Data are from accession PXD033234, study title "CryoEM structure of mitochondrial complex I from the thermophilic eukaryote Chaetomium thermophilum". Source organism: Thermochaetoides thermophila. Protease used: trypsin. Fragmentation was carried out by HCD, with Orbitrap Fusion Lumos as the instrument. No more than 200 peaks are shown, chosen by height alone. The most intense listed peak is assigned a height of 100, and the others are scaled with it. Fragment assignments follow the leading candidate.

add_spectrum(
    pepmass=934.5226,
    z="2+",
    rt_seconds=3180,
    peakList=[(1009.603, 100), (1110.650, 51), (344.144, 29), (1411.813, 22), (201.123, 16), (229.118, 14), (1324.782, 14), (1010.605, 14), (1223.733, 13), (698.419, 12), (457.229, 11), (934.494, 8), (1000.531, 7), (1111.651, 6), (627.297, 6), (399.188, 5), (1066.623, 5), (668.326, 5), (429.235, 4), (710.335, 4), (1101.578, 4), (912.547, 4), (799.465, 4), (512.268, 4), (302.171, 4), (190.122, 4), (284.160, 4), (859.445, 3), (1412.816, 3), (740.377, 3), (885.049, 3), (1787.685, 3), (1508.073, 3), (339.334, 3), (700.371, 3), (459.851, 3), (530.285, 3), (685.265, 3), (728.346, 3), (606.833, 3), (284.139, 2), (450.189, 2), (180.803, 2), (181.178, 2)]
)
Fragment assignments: 201.123 a2+ | 229.118 b2+ | 284.160 internal IST-H2O | 302.171 internal IST | 344.144 b3+ | 429.235 a4+ | 457.229 b4+ | 627.297 b6-H2O+ | 698.419 y6+ | 740.377 b7-H2O+ | 799.465 y7+ | 859.445 b8+ | 912.547 y8+ | 1009.603 y9+ | 1010.605 y9+ 13C | 1110.650 y10+ | 1111.651 y10+ 13C | 1223.733 y11+ | 1324.782 y12+ | 1411.813 y13+ | 1412.816 y13+ 13C
Proposed sequence: DLDISTLTPLTPEIIAR
Confidence in the match: 99%
Theoretical neutral mass: 1867.0302 Da; Precursor mass error: +0.2 ppm; Explained intensity: 80%; Bonds covered: 10 of 16; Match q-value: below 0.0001; Taxon: Chaetomium thermophilum; Residues the ladder does not order: D1-L2, P12-R17